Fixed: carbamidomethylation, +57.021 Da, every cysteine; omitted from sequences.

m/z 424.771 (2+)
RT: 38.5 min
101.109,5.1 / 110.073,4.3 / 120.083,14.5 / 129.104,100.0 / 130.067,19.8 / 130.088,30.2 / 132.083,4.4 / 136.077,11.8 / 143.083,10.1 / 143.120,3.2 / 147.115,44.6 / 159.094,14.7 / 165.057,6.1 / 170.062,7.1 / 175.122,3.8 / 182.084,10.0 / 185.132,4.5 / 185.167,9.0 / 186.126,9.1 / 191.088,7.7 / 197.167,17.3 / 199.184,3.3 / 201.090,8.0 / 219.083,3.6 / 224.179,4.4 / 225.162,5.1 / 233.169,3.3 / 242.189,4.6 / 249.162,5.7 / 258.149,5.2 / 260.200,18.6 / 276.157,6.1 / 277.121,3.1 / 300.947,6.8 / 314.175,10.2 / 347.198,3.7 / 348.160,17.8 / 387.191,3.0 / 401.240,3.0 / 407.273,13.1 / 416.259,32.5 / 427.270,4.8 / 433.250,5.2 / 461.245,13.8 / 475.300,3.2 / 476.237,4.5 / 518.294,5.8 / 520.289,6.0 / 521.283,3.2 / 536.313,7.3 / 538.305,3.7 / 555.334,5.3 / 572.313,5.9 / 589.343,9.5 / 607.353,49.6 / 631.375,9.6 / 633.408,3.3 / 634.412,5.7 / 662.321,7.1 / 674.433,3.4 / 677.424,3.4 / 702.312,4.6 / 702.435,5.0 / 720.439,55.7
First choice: KLAEFLK [0.99]
Formula: C41H69N9O10 | Calculated monoisotopic mass: 847.5167 Da | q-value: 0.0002 | Precursor neutral mass: 847.527 Da | Residues the ladder does not order: none
Peaks accounted for: a1 101.109, imm(F) 120.083, y1-H2O 129.104, y1-NH3 130.088, y1 147.115, int. LA 185.132, int. AE 201.090, b2-H2O 224.179, b2-NH3 225.162, b2 242.189, y2 260.200, int. EF 277.121, int. LAE 314.175, int. AEF 348.160, y3 407.273, precursor-NH3^2 416.259, int. LAEF 461.245, y4 536.313, b5-NH3 572.313, b5 589.343, y5 607.353, y6 720.439

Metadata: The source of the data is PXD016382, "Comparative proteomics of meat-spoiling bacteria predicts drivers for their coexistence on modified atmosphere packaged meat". Recorded for this sample: material: bacterial cells; medium: meat simulation medium; time: exponential growth phase. Proteins were proteolysed with trypsin. Fragment spectra were generated by HCD and measured on Q Exactive HF-X.